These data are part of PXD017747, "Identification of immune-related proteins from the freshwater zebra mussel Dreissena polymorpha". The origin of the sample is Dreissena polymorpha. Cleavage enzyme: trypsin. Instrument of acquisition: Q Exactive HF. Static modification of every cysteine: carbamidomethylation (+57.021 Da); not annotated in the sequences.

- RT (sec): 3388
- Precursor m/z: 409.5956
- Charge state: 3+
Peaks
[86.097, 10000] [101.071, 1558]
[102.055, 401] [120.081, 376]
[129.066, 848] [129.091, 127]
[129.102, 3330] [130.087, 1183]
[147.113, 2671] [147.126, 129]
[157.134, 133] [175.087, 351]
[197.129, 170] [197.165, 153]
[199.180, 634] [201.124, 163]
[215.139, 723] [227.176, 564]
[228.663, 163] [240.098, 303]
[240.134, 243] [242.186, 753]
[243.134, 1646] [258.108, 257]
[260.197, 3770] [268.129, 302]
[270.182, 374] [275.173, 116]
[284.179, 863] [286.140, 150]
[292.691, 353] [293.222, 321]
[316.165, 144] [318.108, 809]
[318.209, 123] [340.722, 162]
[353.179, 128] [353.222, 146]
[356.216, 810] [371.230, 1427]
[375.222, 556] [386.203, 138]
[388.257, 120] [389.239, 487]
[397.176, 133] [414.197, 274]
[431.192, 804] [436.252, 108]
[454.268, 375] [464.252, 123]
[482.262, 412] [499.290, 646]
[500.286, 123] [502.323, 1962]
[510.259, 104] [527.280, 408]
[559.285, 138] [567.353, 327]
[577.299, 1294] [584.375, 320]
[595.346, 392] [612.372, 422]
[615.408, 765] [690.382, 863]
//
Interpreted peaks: 147.113 is y1+ +K | 260.197 is y2+ +I | 389.239 is y3+ +E | 502.323 is y4+ +L | 615.408 is y5+ +L | 242.186 is b2+ +IK | 371.230 is b3+ +E | 499.290 is b4+ +Q | 612.372 is b5+ +L | 129.102 is y1-H2O+ | 130.087 is y1-NH3+ | 353.222 is b3-H2O+ | 482.262 is b4-NH3+ | 595.346 is b5-NH3+ | 584.375 is a5+ | 199.180 is LL-CO internal | 215.139 is LE-CO internal | 227.176 is LL internal | 240.098 is EQ-H2O internal | 243.134 is LE internal | 258.108 is EQ internal | 356.216 is LLE internal | 386.203 is KEQ internal | 86.097 is imm(L/I) | 101.071 is imm(Q) | 102.055 is imm(E)
Proposed peptides:
1. IKEQLLLEIK (0.99)
Modifications: none; Formula: C57H103N13O16; Explained intensity: 74%; Bond coverage: 8 of 9; Source protein: Fibrinogen C-terminal domain-containing protein (DPMN_055730, A0A9D4CR96); Residues: 112-121; Species: Dreissena polymorpha; Measured neutral mass: 1225.765 Da